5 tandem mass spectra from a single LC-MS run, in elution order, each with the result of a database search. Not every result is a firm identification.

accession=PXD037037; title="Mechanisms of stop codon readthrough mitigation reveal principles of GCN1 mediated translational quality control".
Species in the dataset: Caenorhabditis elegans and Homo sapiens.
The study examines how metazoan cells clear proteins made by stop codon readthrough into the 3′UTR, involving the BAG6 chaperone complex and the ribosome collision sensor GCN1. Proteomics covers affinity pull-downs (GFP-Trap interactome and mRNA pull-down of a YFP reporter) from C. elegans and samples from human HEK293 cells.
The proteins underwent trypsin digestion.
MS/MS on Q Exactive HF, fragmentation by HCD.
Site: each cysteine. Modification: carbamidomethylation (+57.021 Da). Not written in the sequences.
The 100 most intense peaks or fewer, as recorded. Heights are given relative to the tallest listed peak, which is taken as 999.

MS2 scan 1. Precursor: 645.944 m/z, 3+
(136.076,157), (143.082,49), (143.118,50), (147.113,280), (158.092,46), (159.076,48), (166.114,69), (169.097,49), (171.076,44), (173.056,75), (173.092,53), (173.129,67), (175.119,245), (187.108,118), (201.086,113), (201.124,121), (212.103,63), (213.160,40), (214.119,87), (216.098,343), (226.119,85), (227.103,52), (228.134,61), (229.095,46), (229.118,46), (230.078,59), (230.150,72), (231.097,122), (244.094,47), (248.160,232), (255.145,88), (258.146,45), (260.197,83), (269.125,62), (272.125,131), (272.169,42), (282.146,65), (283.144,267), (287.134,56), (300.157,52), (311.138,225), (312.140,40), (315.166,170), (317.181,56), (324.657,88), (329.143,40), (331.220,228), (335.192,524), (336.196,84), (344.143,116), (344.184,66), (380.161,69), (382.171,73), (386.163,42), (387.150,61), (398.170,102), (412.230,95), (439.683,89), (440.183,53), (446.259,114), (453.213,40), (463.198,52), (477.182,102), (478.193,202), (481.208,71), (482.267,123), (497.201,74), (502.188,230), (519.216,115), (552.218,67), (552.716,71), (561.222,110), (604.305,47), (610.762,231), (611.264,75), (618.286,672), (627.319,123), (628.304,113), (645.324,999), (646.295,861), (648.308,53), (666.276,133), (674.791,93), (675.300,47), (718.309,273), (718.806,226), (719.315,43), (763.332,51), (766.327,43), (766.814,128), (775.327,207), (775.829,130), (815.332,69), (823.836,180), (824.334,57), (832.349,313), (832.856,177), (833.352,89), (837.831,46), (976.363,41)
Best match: GDVNNSQVQDDDSDDRR isolated at M+1 - very high, 99%
Fragment annotation:
y1	175.119
y2	331.220
y2 2+	166.114
y5	648.308
y5 2+	324.657
y6	763.332
y6 2+	382.171
y7 2+	439.683
y8 2+	497.201
y9 2+	561.222
y10 2+	610.762
y11 2+	674.791
y12 2+	718.309
y13 2+	775.327
y14 2+	832.349
b2	173.056
b3	272.125
b4	386.163
y1-NH3	158.092
y8-NH3	976.363
y9-H2O 2+	552.218
y9-NH3 2+	552.716
y11-NH3 2+	666.276
y13-H2O 2+	766.327
y13-NH3 2+	766.814
y14-NH3 2+	823.836
int SQV	315.166
int DVN	329.143
y7 2+ M+1	440.183
y10 2+ M+1	611.264
y12 2+ M+1	718.806
y13 2+ M+1	775.829
y14-NH3 2+ M+1	824.334
y14 2+ M+1	832.856
y14 2+ M+2	833.352

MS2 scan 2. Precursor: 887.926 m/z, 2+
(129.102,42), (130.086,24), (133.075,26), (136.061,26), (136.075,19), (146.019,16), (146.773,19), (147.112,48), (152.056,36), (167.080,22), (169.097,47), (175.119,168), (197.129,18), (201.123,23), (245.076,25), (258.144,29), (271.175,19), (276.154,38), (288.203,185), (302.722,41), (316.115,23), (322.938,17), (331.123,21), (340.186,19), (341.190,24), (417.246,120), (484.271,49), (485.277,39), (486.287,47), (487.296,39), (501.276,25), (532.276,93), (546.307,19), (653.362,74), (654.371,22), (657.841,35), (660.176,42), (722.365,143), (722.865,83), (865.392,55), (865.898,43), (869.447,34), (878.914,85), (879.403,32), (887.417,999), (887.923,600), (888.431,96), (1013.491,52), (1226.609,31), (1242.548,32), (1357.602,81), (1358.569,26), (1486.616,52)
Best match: TNDEANVIRNDDEIR isolated at M+1 - very high, 99%
Fragment annotation:
y1	175.119
y2	288.203
y3	417.246
y4	532.276
y11 2+	657.841
y12 2+	722.365
b3	331.123
b9	1013.491
b11	1242.548
b12	1357.602
b13	1486.616
y2-NH3	271.175
y10-NH3	1226.609
prec-NH3 2+	878.914
prec 2+	887.417
int DE	245.076
int DEA	316.115
y12 2+ M+1	722.865
prec 2+ M+1	887.923
prec 2+ M+2	888.431

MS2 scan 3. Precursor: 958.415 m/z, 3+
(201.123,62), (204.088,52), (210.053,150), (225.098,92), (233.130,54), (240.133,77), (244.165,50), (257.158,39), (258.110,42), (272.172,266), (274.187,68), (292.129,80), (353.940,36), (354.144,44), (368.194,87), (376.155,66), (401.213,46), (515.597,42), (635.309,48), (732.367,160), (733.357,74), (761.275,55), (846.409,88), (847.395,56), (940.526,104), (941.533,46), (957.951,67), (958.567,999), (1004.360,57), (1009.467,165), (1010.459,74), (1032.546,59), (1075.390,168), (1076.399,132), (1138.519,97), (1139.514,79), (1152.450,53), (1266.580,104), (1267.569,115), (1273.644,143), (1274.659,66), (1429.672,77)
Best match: SHEEYDENAPAAQYQEYNPYAEPR isolated at M+2 - very high, 99%
Fragment annotation:
y2	272.172
y3	401.213
y5	635.309
y6	732.367
y7	846.409
y8	1009.467
y9	1138.519
y10	1266.580
b2	225.098
b3	354.144
b6	761.275
b8	1004.360
b9	1075.390
int APA	240.133
int QE	258.110
int QY	292.129
int PAAQ	368.194
b9 M+1	1076.399
y9 M+1	1139.514

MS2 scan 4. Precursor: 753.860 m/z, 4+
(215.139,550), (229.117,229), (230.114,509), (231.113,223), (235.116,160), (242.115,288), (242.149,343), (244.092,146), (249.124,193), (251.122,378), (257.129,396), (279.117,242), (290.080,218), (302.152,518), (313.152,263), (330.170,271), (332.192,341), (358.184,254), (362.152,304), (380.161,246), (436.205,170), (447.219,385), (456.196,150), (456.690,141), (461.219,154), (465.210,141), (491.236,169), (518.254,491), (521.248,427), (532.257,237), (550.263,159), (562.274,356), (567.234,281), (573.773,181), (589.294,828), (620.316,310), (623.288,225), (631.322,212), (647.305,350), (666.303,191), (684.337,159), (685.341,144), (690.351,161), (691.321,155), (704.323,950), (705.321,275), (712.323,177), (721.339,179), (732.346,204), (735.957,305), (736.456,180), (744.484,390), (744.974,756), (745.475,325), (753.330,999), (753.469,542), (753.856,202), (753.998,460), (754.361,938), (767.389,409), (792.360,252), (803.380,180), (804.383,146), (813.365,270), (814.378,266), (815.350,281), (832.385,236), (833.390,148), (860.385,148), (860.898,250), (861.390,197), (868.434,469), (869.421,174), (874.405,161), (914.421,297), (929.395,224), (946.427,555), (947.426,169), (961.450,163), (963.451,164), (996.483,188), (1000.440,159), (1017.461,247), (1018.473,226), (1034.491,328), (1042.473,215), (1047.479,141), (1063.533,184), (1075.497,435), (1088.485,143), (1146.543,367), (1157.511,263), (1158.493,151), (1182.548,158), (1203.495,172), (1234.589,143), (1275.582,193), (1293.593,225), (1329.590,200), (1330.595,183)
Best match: AVMFTVEITEPHQQAP[Oxidation]GAAANQDAADNAK isolated at M+1 - high, 85%
Fragment annotation:
y3	332.192
y4	447.219
y5	518.254
y6	589.294
y7	704.323
y8	832.385
y9	946.427
y10	1017.461
y11	1088.485
y14	1329.590
b3	302.152
b5	550.263
y5-NH3 2+	251.122
y8-NH3	815.350
y9-NH3	929.395
y9-NH3 2+	465.210
y10-NH3	1000.440
b5-H2O	532.257
b6-H2O	631.322
int AP[Oxidation]G	242.115
int QAP[Oxidation]	313.152
int MFT-H2O	362.152
int MFT	380.161
int PHQQ	491.236
int PHQQA	562.274
y7 M+1	705.321
y8 M+1	833.390
y9 M+1	947.426
y10 M+1	1018.473
y14 M+1	1330.595

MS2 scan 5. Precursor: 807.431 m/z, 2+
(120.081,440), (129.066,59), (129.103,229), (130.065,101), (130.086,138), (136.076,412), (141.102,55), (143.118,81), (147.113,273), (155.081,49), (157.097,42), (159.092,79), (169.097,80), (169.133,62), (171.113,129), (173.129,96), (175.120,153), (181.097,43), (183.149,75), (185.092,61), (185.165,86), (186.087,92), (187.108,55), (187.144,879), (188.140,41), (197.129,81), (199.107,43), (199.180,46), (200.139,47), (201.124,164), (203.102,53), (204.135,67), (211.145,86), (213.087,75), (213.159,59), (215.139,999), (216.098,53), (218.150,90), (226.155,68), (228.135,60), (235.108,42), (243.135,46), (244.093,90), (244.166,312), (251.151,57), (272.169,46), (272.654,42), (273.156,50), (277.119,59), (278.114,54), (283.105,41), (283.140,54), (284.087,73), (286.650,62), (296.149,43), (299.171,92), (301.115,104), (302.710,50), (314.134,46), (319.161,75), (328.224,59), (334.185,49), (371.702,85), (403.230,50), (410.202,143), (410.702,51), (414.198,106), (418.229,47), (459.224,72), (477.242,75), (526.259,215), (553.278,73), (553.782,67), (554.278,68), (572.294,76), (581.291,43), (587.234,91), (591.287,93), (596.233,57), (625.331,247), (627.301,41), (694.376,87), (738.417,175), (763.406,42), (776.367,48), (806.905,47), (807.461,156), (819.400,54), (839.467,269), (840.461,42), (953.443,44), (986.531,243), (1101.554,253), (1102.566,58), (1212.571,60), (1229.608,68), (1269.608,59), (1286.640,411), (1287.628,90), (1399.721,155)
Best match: TLIGQDFTLVN[Ammonia-loss]GGAPK - moderate, 70%
Fragment annotation:
y1	147.113
y2	244.166
y6	526.259
y7	625.331
y8	738.417
y9	839.467
y10	986.531
y11	1101.554
y12	1229.608
y13	1286.640
y14	1399.721
b2	215.139
b3	328.224
y1-H2O	129.103
y1-NH3	130.086
y2-H2O	226.155
y13-NH3	1269.608
b2-H2O	197.129
a2	187.144
int GA	129.066
int AP-CO	141.102
int IG-CO	143.118
int AP	169.097
int IG	171.113
int LV-CO	185.165
int GQ	186.087
int LV	213.159
int QD-CO	216.098
int QD	244.093
int N[Ammonia-loss]GGA	283.105
int GGAP	283.140
int IGQ	299.171
int GQD	301.115
int IGQD	414.198
immonium F	120.081
y11 M+1	1102.566